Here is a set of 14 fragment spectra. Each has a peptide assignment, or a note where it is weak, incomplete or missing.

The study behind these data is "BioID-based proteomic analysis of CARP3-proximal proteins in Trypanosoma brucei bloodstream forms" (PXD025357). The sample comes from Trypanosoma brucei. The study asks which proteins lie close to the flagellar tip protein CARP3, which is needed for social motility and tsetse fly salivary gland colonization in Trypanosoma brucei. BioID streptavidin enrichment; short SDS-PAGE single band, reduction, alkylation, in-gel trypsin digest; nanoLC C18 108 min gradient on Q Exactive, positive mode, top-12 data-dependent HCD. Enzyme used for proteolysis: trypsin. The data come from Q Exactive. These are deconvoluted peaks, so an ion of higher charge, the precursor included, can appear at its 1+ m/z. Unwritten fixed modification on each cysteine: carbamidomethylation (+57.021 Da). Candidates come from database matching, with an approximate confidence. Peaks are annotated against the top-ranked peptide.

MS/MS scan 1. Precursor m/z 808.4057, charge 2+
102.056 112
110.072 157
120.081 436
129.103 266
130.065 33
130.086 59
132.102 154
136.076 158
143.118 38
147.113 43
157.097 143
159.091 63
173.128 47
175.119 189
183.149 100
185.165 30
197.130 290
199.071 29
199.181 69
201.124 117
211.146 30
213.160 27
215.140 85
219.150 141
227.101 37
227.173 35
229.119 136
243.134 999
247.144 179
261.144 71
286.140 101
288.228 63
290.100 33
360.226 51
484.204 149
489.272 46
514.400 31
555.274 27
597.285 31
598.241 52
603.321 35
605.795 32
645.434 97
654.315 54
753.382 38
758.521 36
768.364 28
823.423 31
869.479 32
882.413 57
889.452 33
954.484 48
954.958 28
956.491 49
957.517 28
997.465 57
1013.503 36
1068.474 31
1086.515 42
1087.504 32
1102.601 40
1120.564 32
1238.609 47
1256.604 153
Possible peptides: none found

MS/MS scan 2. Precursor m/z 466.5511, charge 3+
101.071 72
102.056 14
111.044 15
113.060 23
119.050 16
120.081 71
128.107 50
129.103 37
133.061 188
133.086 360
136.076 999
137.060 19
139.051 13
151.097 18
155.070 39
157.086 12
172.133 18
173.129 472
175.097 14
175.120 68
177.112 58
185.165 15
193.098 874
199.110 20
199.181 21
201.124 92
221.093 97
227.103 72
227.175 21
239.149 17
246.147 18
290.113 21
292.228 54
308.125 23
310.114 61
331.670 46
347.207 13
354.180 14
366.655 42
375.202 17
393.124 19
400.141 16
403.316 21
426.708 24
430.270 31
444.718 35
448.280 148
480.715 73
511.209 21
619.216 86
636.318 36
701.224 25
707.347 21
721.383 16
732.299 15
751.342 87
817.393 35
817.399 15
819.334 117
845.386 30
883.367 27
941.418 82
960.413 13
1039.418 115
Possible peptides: no reliable match

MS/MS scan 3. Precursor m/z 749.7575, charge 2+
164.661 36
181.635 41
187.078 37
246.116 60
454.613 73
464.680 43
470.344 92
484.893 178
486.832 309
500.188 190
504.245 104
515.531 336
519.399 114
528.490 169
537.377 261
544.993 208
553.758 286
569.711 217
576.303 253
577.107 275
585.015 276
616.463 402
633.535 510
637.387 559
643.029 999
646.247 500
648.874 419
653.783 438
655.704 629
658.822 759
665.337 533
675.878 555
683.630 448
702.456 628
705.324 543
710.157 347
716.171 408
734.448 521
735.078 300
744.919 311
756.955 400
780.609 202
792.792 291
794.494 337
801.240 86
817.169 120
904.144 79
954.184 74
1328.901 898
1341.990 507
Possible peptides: unassigned

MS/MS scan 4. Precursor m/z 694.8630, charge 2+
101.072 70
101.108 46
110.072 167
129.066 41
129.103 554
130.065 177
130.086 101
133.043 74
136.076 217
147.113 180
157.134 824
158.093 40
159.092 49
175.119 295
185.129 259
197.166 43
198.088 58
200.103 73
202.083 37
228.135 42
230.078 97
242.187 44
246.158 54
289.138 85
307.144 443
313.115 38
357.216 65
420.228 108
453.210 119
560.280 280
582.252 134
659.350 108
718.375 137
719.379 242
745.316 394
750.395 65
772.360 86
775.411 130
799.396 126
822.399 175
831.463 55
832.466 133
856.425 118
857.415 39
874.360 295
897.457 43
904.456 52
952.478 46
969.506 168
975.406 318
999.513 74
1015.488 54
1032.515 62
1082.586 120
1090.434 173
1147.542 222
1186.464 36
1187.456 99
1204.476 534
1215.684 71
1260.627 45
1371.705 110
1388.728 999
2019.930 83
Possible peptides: unidentified

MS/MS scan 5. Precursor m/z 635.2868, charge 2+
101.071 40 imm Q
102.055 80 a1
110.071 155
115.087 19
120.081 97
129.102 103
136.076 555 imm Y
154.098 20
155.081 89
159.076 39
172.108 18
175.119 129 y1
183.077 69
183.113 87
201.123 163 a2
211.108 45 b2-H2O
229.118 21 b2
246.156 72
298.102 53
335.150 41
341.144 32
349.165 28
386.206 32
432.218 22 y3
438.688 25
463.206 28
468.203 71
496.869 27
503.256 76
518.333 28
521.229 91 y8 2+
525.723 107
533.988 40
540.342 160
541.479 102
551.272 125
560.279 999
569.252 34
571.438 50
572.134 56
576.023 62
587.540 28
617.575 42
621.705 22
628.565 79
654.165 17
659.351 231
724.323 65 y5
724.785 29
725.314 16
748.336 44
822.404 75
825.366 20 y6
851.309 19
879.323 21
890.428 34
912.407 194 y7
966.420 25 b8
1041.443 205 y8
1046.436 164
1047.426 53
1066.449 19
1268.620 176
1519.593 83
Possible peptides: {"EVESTYEQER": 0.80}

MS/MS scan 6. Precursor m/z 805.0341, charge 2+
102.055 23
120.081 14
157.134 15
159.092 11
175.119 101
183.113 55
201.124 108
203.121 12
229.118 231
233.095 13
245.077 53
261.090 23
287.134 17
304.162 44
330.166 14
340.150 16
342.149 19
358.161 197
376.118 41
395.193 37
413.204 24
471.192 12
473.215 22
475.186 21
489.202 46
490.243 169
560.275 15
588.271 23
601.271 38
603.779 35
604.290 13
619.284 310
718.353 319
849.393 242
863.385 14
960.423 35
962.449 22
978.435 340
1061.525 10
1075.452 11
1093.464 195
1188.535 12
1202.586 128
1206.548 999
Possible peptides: no reliable match

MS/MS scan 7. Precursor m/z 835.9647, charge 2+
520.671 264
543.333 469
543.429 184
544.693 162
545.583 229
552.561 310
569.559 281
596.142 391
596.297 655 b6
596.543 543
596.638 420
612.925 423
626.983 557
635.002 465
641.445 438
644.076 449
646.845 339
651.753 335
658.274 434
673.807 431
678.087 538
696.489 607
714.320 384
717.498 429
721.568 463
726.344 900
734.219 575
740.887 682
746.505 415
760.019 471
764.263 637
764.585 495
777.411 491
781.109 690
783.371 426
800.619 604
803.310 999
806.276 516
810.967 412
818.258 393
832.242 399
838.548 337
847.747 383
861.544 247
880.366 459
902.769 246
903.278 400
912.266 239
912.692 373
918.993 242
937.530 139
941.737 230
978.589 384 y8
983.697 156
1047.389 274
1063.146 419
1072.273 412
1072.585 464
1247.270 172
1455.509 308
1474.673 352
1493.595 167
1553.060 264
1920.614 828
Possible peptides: {"LGPCPAPHPLLKTNR": 0.50}

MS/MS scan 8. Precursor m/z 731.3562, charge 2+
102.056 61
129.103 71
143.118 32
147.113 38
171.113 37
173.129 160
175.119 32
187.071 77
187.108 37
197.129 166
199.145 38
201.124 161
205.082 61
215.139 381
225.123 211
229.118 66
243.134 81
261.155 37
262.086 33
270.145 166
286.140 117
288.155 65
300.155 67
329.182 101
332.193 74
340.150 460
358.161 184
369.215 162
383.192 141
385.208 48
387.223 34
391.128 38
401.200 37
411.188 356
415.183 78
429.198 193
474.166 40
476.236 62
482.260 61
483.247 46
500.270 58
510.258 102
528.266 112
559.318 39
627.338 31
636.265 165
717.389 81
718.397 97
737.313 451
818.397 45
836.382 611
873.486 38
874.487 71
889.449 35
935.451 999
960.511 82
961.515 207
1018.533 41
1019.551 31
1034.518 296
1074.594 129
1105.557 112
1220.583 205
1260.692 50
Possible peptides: unknown

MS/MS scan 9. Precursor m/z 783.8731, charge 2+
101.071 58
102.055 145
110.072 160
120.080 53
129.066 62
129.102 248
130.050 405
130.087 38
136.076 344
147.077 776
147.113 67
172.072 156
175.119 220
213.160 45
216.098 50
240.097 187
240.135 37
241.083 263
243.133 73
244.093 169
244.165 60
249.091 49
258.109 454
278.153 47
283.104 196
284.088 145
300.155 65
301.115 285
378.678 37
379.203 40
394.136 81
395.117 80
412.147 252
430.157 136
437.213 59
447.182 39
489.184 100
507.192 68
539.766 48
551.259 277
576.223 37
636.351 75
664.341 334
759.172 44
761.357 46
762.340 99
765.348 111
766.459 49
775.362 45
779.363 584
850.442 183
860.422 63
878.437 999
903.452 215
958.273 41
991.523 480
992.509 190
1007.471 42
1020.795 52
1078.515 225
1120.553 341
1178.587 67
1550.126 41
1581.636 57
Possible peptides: no peptide assigned

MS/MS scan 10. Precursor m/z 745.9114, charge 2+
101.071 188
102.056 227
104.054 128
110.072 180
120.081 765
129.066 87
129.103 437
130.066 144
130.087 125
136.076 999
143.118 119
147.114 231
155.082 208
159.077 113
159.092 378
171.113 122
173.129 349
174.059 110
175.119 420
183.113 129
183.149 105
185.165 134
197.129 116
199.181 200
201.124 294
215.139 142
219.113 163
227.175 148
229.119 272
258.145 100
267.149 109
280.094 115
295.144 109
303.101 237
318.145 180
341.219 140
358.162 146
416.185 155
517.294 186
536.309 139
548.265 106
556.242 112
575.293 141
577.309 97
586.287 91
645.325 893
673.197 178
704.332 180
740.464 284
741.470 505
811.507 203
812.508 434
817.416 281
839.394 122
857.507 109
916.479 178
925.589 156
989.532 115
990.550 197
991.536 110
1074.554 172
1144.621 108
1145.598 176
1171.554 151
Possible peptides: no reliable match

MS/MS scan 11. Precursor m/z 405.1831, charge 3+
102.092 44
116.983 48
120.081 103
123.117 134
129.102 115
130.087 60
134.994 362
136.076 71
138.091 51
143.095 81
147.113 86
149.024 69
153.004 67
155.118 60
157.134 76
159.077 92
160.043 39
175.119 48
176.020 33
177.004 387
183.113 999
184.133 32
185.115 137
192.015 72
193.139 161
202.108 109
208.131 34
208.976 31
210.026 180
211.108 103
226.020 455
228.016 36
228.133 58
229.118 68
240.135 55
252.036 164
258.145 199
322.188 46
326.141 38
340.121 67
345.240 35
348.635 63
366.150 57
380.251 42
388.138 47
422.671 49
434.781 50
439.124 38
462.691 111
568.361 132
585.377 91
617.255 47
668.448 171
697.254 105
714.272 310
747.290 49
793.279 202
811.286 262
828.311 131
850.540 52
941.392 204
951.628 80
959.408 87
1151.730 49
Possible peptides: unassigned

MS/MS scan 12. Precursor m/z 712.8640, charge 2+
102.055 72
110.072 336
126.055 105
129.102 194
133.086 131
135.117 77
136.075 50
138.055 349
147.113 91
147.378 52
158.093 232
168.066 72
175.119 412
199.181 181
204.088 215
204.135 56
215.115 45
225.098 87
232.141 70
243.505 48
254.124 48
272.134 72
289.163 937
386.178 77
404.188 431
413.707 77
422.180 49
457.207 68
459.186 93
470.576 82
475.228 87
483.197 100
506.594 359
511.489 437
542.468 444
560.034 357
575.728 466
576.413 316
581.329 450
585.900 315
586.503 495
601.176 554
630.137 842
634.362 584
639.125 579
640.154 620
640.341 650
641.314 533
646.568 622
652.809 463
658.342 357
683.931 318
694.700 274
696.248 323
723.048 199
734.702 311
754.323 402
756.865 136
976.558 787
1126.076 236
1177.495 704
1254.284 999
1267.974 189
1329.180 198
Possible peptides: unknown

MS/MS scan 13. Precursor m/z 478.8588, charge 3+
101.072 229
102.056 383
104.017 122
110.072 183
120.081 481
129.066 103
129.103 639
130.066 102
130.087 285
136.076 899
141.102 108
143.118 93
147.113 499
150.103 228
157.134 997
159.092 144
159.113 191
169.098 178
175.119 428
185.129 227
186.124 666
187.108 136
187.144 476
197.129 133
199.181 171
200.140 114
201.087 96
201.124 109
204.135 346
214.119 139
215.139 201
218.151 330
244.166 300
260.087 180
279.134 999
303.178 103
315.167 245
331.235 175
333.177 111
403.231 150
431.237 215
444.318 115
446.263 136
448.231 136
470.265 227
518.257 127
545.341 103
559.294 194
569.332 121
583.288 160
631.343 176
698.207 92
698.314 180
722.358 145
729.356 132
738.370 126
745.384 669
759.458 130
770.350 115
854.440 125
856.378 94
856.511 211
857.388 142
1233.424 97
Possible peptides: no peptide assigned

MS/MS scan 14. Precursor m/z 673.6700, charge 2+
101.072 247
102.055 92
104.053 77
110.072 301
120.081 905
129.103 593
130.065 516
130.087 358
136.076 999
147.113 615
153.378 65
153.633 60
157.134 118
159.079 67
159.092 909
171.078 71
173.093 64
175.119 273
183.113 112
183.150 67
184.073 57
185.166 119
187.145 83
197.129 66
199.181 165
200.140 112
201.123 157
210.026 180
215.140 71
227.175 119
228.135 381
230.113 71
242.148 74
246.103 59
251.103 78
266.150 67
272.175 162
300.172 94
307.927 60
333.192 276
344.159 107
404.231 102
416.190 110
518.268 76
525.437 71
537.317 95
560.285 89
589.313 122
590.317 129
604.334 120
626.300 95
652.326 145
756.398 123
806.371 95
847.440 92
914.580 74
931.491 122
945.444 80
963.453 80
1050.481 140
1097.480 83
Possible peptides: not identified